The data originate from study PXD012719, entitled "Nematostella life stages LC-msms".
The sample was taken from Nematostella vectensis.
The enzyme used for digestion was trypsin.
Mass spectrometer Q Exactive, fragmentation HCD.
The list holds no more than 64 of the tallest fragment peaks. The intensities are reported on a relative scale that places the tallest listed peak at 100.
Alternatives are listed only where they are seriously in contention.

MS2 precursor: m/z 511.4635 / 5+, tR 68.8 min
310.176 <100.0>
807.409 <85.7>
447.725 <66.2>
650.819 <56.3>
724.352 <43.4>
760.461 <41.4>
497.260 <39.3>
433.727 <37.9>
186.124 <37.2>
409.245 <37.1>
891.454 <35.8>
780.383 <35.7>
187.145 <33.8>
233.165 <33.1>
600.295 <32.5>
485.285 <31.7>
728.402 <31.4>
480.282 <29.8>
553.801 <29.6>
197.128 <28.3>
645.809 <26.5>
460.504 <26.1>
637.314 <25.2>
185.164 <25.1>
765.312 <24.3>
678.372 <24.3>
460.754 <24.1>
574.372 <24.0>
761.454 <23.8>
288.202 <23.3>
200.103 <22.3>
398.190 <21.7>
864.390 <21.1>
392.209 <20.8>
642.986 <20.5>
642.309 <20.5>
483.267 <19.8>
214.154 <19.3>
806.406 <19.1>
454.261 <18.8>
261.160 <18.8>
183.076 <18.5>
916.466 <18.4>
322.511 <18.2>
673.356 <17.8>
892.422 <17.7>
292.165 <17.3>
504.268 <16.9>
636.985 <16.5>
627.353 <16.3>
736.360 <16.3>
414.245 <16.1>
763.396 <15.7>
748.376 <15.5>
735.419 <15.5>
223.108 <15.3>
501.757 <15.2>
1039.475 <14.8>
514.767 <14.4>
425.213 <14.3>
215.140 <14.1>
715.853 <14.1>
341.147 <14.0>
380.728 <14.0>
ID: VAQSDKHQVLFTGNHYTFAVYK [very strong, 99%]
Mods: none; Calculated monoisotopic mass: 2552.2812 Da; Bond coverage: 12 of 21; From protein: Dolichyl-diphosphooligosaccharide--protein glycosyltransferase subunit 1 (NEMVEDRAFT_v1g241029, A7RVR9); Taxon: Nematostella vectensis; Residues whose order the peaks leave open: V1-Q8, G13-N14, Y21-K22
Fragment annotation:
m/z 292.165: y2-18
m/z 310.176: y2
m/z 409.245: y3
m/z 447.725: b8(2+)
m/z 480.282: y4
m/z 497.260: b9(2+)
m/z 514.767: y8(2+)
m/z 553.801: b10(2+)
m/z 600.295: y10(2+)
m/z 627.353: y5
m/z 642.309: y11-17(2+)
m/z 642.986: b17(3+)
m/z 650.819: y11(2+)
m/z 724.352: y12(2+)
m/z 728.402: y6
m/z 748.376: b7-18
m/z 763.396: b14(2+)
m/z 891.454: y7